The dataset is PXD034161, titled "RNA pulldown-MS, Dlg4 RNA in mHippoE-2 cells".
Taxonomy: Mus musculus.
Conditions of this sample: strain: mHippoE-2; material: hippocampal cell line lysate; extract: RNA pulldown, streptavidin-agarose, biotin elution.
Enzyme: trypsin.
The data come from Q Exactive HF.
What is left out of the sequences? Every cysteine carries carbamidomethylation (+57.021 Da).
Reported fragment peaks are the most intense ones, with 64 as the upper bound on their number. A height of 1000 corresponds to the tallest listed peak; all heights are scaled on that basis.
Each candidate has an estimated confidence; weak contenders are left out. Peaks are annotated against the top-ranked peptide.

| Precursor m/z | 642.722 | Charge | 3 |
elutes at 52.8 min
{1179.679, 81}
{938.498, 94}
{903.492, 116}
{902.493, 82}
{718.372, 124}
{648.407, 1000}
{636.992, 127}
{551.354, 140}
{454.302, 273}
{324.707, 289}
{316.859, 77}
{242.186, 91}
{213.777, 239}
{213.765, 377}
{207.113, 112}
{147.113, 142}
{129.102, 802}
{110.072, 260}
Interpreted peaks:
y1 +K: 147.113
y4 +PPI: 454.302
y5 +P: 551.354
y6 +P: 648.407
y6²⁺: 324.707
b2 +LK: 242.186
b13: 1179.679
y1-H2O: 129.102
Likeliest peptide: LKPKGNVGIGGSAVPPPPIK - good
Molecular formula: C89H152N24O23 | Calculated mass: 1925.1462 Da | Species: Mus musculus | Observed mass: 1925.144 Da | Residues the ladder does not order: L1-K2, P3-A13, P17-I19